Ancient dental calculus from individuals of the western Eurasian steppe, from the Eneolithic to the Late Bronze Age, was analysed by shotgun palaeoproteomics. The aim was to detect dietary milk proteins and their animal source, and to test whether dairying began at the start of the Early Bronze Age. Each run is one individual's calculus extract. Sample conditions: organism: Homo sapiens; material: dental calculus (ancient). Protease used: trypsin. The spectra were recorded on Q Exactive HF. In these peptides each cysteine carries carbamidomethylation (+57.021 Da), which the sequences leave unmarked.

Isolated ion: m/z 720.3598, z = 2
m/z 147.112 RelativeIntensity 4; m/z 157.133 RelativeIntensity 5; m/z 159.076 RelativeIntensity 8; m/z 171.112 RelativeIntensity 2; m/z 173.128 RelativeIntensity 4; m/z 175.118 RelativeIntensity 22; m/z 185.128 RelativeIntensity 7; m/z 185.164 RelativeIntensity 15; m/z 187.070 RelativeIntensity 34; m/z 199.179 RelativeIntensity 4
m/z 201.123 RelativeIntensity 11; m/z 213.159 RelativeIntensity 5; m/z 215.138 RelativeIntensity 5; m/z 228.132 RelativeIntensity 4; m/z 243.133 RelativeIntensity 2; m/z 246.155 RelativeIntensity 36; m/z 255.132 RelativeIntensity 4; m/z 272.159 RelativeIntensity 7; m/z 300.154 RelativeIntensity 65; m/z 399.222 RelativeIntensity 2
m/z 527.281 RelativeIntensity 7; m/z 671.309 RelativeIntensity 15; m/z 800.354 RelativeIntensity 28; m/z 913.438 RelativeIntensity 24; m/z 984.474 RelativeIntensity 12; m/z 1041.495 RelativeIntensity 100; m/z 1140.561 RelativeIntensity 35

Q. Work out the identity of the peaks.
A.
- 157.133: AL-CO internal
- 159.076: a(2)
- 175.118: y(1)
- 185.128: AL internal
- 185.164: LV-CO internal
- 187.070: b(2)
- 213.159: LV internal
- 215.138: IE-CO internal
- 228.132: VGA internal
- 243.133: IE internal
- 246.155: y(2)
- 272.159: a(3)
- 300.154: b(3)
- 399.222: b(4)
- 527.281: b(6)
- 671.309: y(5)
- 800.354: y(6)
- 913.438: y(7)
- 984.474: y(8)
- 1041.495: y(9)
- 1140.561: y(10)

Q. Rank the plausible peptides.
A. N(deam)ALVGAIEFYDAR
Posterior probability: 98%
Next best: none found

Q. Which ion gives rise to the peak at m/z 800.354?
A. The m/z 800.354 peak is y(6), meaning the last 6 residues (EFYDAR), charge 1+.